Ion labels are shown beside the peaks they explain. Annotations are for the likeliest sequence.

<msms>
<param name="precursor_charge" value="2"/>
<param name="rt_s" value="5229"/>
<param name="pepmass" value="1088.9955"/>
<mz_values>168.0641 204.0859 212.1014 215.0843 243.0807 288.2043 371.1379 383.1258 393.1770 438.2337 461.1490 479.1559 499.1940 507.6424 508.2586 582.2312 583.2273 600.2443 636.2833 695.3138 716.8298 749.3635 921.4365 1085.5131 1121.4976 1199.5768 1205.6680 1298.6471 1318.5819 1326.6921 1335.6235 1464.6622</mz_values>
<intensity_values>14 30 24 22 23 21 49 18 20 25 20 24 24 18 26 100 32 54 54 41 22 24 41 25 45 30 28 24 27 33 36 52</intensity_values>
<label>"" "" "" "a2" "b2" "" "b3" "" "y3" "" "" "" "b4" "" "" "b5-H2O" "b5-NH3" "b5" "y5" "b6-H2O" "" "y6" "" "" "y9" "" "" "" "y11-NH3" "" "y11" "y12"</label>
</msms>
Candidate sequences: {"C(pyrocam)VQQTIETIEENIGWMDK": "75%"}
Neutral mass: 2175.976 Da

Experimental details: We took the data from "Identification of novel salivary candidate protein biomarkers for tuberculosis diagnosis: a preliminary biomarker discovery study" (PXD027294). The analysed material came from Homo sapiens. Sample details: material: saliva. Protease: trypsin. The instrument was Q Exactive, and the fragmentation method was HCD.